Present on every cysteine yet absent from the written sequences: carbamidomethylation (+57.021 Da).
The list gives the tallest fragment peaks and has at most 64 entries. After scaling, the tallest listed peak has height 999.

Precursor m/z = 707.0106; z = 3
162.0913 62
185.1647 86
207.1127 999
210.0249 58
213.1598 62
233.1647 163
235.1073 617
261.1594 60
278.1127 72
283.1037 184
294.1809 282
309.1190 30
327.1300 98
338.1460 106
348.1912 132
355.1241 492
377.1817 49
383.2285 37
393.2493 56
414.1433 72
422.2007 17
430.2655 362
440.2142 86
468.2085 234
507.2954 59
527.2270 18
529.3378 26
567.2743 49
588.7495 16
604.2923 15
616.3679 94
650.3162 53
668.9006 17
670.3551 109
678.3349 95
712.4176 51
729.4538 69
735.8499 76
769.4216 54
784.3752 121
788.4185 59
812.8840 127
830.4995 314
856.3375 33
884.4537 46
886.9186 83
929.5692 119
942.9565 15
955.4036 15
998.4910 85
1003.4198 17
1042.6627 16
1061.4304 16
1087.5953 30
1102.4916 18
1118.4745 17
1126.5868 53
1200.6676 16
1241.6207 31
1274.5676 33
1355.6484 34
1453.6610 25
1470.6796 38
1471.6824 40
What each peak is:
- 294.1809: y2
- 393.2493: y3
- 507.2954: y4
- 670.3551: y5
- 769.4216: y6
- 884.4537: y7
- 998.4910: y8
- 1126.5868: y9
- 1241.6207: y10
- 1355.6484: y11
- 678.3349: y11 2+
- 1470.6796: y12
- 735.8499: y12 2+
- 784.3752: y13 2+
- 812.8840: y14 2+
- 942.9565: y16 2+
- 235.1073: b2
- 348.1912: b3
- 1453.6610: y12-NH3
- 207.1127: a2
- 233.1647: internal FL-CO
- 261.1594: internal FL
- 278.1127: internal YN
- 327.1300: internal PN(+0.98)N
- 377.1817: internal VYN
- 1471.6824: y12 isotope
Peptide: SFLFGPN(+0.98)NDKNDVYNVFK, probability 95%
Mods: deamidation on N7 | Calculated mass: 2118.0058 Da | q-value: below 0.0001 | Protein: Alpha-2-macroglobulin (LOC106580937, A0ABM3DLD8) | Location: 681-698 | Protein's organism: Salmo salar | Stretches of unproven order: S1-F2, F17-K18

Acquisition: Biological source: Salmo salar. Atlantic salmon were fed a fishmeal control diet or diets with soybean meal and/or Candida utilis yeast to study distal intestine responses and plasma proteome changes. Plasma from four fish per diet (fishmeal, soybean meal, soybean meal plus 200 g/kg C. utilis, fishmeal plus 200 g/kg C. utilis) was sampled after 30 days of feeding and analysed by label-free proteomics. Experimental condition: material: blood plasma. The peptides come from proteins digested with trypsin. Run on Q Exactive.